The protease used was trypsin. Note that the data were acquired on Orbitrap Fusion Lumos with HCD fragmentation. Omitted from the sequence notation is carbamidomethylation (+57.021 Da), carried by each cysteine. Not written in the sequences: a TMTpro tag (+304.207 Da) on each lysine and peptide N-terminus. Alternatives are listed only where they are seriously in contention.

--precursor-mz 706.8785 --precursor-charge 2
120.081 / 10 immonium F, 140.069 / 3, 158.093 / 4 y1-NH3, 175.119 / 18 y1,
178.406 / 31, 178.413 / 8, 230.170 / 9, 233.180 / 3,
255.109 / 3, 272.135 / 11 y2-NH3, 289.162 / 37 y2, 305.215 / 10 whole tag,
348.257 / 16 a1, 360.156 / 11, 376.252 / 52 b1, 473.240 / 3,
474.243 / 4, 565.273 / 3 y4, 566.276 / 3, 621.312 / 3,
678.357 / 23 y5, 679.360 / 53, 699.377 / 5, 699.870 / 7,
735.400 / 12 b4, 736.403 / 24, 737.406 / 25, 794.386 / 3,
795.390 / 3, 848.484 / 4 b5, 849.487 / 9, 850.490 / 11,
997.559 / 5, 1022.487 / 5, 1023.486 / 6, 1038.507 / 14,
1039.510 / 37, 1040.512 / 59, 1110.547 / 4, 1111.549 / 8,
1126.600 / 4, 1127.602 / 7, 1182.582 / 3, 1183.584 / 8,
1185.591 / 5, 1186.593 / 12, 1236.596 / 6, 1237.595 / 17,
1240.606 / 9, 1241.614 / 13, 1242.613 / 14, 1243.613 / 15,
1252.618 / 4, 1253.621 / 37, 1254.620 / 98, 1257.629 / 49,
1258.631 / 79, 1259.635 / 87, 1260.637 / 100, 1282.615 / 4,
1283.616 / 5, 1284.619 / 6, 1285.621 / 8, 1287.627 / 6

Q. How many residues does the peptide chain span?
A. 9 amino acid residues.

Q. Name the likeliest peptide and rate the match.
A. APFDLFENR - very high

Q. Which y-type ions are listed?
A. y1, y2, y4 and y5.

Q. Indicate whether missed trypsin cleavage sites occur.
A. Missed sites: 0.

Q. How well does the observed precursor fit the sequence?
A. We calculate m/z 706.8783, so the error is +0.3 ppm.

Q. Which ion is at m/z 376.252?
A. Assignment for m/z 376.252: b1, i.e. the first residue (A), charge 1+.